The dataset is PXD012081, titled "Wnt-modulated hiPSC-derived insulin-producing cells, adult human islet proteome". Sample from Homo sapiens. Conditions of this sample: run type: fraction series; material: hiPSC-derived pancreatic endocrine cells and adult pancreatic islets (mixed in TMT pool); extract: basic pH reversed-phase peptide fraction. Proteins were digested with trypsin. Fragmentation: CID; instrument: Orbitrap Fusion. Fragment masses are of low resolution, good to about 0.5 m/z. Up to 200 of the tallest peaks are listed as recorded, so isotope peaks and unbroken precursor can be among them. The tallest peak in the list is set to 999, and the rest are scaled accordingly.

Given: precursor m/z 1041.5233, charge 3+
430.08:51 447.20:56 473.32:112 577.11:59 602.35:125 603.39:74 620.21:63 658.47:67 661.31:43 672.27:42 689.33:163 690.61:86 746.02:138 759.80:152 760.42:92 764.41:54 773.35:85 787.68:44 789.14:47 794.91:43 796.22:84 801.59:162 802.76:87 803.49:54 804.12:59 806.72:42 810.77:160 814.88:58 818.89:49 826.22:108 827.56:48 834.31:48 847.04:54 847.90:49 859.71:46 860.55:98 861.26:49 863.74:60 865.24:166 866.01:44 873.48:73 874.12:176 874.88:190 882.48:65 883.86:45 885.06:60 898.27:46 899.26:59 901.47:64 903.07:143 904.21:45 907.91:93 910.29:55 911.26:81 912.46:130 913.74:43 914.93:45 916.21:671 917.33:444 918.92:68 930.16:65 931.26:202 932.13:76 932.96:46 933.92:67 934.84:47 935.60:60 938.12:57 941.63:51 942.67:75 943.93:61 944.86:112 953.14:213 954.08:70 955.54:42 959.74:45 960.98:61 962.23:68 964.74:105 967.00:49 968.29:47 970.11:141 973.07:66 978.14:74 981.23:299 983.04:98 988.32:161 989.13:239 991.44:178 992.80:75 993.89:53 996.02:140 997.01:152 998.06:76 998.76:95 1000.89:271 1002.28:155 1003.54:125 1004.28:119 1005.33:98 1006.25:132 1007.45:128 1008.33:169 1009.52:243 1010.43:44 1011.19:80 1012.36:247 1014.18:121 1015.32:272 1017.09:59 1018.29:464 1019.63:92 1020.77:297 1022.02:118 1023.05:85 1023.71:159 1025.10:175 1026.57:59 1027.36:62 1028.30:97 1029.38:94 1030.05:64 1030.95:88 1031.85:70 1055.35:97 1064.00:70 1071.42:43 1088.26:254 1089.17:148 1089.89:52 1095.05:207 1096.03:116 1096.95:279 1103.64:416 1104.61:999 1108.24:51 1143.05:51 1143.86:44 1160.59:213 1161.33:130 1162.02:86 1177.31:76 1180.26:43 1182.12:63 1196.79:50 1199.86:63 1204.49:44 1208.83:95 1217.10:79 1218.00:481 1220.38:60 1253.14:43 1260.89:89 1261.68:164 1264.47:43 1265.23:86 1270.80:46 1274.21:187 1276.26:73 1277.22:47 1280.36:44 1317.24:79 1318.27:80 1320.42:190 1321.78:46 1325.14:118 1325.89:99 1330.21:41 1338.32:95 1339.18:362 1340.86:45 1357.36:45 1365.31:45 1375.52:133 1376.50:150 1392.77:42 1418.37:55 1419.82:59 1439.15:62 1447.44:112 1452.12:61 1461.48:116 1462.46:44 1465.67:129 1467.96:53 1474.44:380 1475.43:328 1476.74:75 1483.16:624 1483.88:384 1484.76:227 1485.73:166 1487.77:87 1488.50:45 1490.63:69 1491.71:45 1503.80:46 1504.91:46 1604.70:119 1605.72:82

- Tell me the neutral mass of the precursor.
  (m/z − 1.00728) × 3 = 3121.548 Da.

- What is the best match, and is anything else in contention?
  1. (tmt)-GGEESLETEK(tmt)TQGTEGDLNLEQGSR, probability 0.98

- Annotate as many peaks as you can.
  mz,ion
689.33,y6 or b5
759.80,b10(2+)
903.07,b13(2+)
916.21,y8
917.33,y8 13C
931.26,b7
932.13,b7 13C
981.23,y16(2+)
1018.29,b15(2+)
1088.26,y10
1089.17,y10 13C
1103.64,b17(2+)
1160.59,b18(2+)
1161.33,b9
1218.00,y20(2+) or b19(2+)
1260.89,y21(2+)
1274.21,b20(2+)
1375.52,y13
1474.44,b24(2+)
1604.70,y15
1605.72,y15 13C

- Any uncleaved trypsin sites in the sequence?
  1 in total, after K10.